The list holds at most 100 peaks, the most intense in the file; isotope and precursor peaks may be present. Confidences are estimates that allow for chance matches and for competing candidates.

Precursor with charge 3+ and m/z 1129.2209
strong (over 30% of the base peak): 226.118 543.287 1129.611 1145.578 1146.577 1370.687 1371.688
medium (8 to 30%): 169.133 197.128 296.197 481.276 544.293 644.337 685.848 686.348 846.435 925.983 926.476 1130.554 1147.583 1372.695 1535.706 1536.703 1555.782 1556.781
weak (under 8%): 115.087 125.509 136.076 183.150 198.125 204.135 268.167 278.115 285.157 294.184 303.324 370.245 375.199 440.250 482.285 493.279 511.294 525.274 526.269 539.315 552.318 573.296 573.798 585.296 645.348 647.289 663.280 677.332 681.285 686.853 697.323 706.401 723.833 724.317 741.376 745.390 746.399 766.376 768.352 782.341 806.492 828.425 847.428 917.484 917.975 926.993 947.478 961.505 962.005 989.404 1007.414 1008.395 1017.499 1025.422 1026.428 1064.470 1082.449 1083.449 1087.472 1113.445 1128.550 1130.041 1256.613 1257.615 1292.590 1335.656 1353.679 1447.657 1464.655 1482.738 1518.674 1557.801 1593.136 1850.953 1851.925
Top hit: STYNSGATDGAGPITAAPVVGQPQPTTTTTPAGNGK (prob. 99%)
Modifications: none
Molecular formula: C143H229N41O54
Share of listed intensity explained: 71%
Bonds covered: 17 of 35
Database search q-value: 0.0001
Ion assignments: 204.135 y2, 375.199 y4, 543.287 y6, 644.337 y7, 745.390 y8, 846.435 y9, 947.478 y10, 1145.578 y12, 573.296 y12^2, 1370.687 y14, 685.848 y14^2, 1555.782 y16, 1850.953 y19, 925.983 y19^2, 961.505 y20^2, 681.285 b7, 782.341 b8, 1025.422 b11, 1082.449 b12, 1292.590 b14, 1464.655 b16, 1535.706 b17, 526.269 y6-NH3, 828.425 y9-H2O, 1256.613 y13-NH3, 1353.679 y14-NH3, 677.332 y14-NH3^2, 741.376 y15-NH3^2, 917.484 y19-NH3^2, 663.280 b7-H2O, 1007.414 b11-H2O, 1008.395 b11-NH3, 1447.657 b16-NH3, 1518.674 b17-NH3, 169.133 internal PV-CO, 197.128 internal PV, 198.125 internal QP-CO, 226.118 internal QP, 268.167 internal GPI, 278.115 internal YN, 285.157 internal VGQ, 296.197 internal PVV, 481.276 internal PVVGQ, 136.076 imm(Y), 544.293 y6 M+1, 573.798 y12^2 M+1, 686.348 y14^2 M+1, 686.853 y14^2 M+2, 746.399 y8 M+1, 962.005 y20^2 M+1, 1026.428 b11 M+1, 1083.449 b12 M+1, 1146.577 y12 M+1, 1147.583 y12 M+2, 1257.615 y13-NH3 M+1, 1371.688 y14 M+1, 1372.695 y14 M+2, 1536.703 b17 M+1, 1556.781 y16 M+1

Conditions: Cleaved with trypsin. For these spectra the fragmentation method was HCD.